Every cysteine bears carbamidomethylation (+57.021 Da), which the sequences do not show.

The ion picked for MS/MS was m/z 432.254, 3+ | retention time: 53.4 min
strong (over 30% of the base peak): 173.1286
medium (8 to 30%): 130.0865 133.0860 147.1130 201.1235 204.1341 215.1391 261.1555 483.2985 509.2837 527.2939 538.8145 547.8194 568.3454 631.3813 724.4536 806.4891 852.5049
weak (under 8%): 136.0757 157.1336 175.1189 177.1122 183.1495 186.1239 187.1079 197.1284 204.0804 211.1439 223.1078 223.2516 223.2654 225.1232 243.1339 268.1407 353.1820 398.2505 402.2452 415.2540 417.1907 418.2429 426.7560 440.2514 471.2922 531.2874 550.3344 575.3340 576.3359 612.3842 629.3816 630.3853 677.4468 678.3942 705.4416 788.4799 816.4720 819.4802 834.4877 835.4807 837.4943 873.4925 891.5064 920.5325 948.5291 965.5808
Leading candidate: SLELQRPPLGGK - 99%
Molecular formula: C57H99N17O17
Monoisotopic mass: 1293.7405 Da
Bond coverage: 9 of 11
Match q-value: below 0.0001
Taxon: Cajanus cajan
Stretches of unproven order: S1-L2, P8-L9
Matched peaks: y1 147.1130, y2 204.1341, y3 261.1555, y5 471.2922, y6 568.3454, y7 724.4536, y8 852.5049, y8^2 426.7560, y9 965.5808, y9^2 483.2985, y10^2 547.8194, b2 201.1235, y1-17 130.0865, y2-18 186.1239, y2-17 187.1079, y8-17 835.4807, y8-17^2 418.2429, y10-18^2 538.8145, a2 173.1286, int PL-28 183.1495, int PL 211.1439, int LE-28 215.1391, int LE-18 225.1232, int LE 243.1339, int LQR 398.2505, int ELQR 527.2939

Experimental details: The origin of the sample is Cajanus cajan. Sample details: material: leaf. Proteins were proteolysed with trypsin. Mass spectrometer used: Q Exactive HF.